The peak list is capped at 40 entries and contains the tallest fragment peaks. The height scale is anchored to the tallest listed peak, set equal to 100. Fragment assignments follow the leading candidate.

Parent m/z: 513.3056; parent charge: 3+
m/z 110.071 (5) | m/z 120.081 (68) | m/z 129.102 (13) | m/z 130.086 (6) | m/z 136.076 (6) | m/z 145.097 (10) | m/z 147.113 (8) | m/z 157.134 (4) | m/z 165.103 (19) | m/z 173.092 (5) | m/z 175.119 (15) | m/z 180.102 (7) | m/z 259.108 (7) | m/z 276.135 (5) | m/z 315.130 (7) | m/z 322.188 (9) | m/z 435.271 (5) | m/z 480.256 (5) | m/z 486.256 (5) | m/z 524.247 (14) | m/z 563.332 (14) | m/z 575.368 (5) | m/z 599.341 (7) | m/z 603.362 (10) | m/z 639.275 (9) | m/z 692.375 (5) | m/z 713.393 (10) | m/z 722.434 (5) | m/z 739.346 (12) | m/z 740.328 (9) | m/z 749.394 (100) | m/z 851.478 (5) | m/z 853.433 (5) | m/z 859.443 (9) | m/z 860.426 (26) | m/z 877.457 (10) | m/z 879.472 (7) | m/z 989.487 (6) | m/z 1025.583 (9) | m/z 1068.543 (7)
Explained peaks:
147.11: y1
713.39: y7
486.26: b4
599.34: b5
129.10: y1-H2O
130.09: y1-NH3
110.07: imm H
What it could be:
1. DKEIILLGTAHISK, good, 90%
Formula: C69H120N18O21
Calculated monoisotopic mass: 1536.8875 Da
Intensity explained: 11%
Neutral mass: 1536.895 Da
Order not shown by the fragments: D1-I4, G8-S13

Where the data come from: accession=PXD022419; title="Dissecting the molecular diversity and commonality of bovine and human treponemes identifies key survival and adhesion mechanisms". Digestion protease: trypsin. MS instrument: Q Exactive.